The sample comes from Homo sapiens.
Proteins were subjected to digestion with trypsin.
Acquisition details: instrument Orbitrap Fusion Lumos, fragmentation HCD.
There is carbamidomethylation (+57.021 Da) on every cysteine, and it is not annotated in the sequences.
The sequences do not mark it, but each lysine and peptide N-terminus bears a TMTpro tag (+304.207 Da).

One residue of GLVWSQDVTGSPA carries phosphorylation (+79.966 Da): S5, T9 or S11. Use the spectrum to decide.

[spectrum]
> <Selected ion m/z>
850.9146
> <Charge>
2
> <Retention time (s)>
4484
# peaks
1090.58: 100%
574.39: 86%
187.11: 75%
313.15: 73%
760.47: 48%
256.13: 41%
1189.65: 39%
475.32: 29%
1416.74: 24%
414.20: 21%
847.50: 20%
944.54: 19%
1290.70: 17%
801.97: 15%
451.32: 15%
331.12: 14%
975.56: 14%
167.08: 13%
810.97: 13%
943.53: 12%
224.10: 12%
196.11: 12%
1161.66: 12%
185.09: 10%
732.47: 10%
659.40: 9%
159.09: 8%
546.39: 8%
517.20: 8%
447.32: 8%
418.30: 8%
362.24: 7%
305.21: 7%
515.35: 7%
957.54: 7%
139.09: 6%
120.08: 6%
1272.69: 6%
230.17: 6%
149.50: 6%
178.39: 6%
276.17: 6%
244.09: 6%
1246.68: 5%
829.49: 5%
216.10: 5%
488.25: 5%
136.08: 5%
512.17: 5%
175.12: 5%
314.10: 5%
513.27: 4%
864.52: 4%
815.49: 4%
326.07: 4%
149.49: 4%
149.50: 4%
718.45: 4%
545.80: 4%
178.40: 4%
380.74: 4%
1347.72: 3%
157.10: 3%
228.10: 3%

The signal assigned to b9 at 1290.70 and b10 at 1347.72 is compatible with S11 and not with T9. Looking at b5 at 847.50, b7 at 1090.58 and b8 at 1189.65, the match is with S11, not with S5. Localized to S11: GLVWSQDVTGS(ph)PA.

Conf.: confident, 99%
Peaks accounted for:
1090.58 → b7
574.39 → b3
187.11 → y2
313.15 → y4-H3PO4
760.47 → b4
256.13 → y3-H3PO4
1189.65 → b8
475.32 → b2
1416.74 → b11-H3PO4
414.20 → y5-H3PO4
847.50 → b5
1290.70 → b9
331.12 → int(SQD)
975.56 → b6
1161.66 → a8
732.47 → a4
159.09 → Imm-W
546.39 → a3
517.20 → int(WSQD)
447.32 → a2
362.24 → b1
305.21 → whole tag
957.54 → b6-H2O
1272.69 → b9-H2O
244.09 → int(QD)
829.49 → b5-H2O
216.10 → int(SQ)
512.17 → y5
513.27 → y6-H3PO4
326.07 → int(TGS(ph))
1347.72 → b10